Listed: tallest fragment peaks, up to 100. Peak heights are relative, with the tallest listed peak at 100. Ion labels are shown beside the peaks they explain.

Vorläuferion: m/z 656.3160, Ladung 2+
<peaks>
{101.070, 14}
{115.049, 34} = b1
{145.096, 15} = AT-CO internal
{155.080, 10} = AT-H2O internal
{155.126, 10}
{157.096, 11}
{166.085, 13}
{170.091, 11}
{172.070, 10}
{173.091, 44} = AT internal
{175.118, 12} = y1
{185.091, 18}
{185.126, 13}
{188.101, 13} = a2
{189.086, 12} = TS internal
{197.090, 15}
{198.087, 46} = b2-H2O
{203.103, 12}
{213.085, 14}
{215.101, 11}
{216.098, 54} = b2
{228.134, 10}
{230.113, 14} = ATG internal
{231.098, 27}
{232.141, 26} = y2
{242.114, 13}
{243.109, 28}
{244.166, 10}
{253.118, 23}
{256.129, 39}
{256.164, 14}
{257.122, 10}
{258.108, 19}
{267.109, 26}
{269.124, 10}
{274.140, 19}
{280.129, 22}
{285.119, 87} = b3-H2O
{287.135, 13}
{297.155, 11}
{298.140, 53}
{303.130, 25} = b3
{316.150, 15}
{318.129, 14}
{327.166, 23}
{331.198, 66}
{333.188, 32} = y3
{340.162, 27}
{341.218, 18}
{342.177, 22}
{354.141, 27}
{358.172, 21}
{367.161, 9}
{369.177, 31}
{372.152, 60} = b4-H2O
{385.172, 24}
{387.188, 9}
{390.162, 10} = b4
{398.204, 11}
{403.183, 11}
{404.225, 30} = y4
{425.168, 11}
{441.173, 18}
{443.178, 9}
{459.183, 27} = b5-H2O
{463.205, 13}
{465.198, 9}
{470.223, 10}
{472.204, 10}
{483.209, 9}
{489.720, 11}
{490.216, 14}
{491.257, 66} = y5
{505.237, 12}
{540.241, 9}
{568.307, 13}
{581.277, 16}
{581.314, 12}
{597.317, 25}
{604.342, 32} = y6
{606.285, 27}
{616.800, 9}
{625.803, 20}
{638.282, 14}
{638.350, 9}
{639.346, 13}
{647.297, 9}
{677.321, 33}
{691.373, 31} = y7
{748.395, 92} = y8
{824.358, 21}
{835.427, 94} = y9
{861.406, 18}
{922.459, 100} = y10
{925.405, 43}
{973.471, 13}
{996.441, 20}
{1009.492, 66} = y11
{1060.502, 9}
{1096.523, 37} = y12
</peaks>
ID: [+43.0058]-ATSSSSGSLSATGR
Reliability: strong
Mods: carbamylation on the N-terminus
Molecular formula: C49H86N18O24
Error: +8.5 ppm
Matched intensity: 45%
From protein: Lamin-B2 (LMNB2, Q03252)
Protein positions: 417-430
Organism: Homo sapiens
Neutral mass: 1310.617 Da
Order not fixed by the main ion series: none

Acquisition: Taxon: Homo sapiens. Experimental condition: material: cells; strain: 143B.TK- and its rho0 derivative (mixed); method: SILAC labelling, Q Exactive; silac mix: rho0 cells versus parental 143B.TK- cells. Protease: trypsin. The experiment used HCD for fragmentation.